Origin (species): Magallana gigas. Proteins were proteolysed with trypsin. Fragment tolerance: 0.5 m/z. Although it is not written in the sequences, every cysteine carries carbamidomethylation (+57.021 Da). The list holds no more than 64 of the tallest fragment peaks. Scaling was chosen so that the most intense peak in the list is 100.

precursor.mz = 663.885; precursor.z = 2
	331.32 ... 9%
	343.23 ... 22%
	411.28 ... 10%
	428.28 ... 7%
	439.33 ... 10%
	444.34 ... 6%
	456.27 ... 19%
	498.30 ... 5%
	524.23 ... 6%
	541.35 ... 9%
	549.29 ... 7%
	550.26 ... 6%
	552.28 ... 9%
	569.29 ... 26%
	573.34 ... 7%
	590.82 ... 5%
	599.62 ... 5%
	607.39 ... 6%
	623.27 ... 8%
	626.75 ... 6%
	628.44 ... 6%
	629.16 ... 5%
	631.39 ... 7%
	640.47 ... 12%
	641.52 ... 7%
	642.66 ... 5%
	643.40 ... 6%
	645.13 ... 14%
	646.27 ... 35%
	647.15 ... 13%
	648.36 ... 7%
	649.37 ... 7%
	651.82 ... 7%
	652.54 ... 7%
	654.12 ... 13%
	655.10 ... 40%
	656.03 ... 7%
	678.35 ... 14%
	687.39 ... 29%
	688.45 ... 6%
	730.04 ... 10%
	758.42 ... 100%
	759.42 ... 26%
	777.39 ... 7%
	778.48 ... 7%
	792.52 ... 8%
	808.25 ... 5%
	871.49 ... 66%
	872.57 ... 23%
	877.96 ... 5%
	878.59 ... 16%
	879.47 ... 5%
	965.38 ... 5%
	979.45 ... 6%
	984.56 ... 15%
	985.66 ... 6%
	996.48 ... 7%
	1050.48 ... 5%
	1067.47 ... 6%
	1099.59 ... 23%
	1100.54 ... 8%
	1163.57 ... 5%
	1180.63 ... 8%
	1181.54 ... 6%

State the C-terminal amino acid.
K = lysine.

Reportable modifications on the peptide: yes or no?
No, nothing to report.

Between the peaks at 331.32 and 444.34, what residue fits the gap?
It works out to 113.02, which fits leucine or isoleucine (L/I) (residue mass 113.08).

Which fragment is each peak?
331.32 [y3 +ALK], 444.34 [y4 +L], 573.34 [y5 +E], 687.39 [y6 +N], 758.42 [y7 +A], 871.49 [y8 +L], 984.56 [y9 +L], 1099.59 [y10 +D], 607.39 [y11++ +N], 343.23 [b3 +LND], 456.27 [b4 +L], 569.29 [b5 +L], 640.47 [b6 +A], 996.48 [b9 +NEL], 1067.47 [b10 +A], 1180.63 [b11 +L], 439.33 [b4-NH3], 552.28 [b5-NH3], 623.27 [b6-NH3], 979.45 [b9-NH3], 1050.48 [b10-NH3], 1163.57 [b11-NH3], 428.28 [a4], 541.35 [a5], 655.10 [p-H2O++], 641.52 [b6 isotope], 688.45 [y6 isotope], 759.42 [y7 isotope], 872.57 [y8 isotope], 985.66 [y9 isotope], 1100.54 [y10 isotope], 1181.54 [b11 isotope]

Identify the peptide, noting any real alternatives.
LNDLLANELALK (0.99)

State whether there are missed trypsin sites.
The peptide contains none.

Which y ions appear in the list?
y3, y4, y5, y6, y7, y8, y9, y10 and y11.

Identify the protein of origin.
Autophagy-related protein 16 domain-containing protein (A0A8W8IKC3), residues 127 to 138; number of other genes with the same peptide: 1.